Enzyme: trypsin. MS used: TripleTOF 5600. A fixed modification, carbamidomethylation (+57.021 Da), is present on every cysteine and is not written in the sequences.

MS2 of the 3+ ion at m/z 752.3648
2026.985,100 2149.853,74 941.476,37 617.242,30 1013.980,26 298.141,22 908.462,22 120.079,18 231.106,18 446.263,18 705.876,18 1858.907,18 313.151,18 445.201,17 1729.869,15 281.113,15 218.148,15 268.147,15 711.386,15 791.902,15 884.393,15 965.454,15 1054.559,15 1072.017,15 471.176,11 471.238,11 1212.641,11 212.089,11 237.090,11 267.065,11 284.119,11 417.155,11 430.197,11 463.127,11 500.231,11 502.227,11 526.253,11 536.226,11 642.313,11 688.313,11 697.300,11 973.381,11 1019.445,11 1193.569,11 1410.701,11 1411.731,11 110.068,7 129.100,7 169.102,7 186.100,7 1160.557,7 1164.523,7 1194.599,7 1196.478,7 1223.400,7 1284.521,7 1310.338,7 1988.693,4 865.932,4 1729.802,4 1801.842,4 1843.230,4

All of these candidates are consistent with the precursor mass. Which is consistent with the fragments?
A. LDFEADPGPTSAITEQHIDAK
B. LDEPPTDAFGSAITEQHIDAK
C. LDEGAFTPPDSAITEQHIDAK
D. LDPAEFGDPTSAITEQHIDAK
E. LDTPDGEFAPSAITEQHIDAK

Choice D (LDPAEFGDPTSAITEQHIDAK). b and y ions that find a matching peak: 11 for A, 9 for B, 9 for C, 16 for D and 9 for E.

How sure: near certain
Fragment annotation:
120.079	F immonium
218.148	y(2)
298.141	int. PAE
446.263	y(4)
471.238	y(8)++
526.253	b(5)
705.876	y(13)++
711.386	y(6)
791.902	y(15)++
941.476	y(8)
965.454	y(18)++
1013.980	y(19)++
1054.559	y(9)
1194.599	y(11)-H2O
1212.641	y(11)
1410.701	y(13)
1729.869	y(16)
1858.907	y(17)
2026.985	y(19)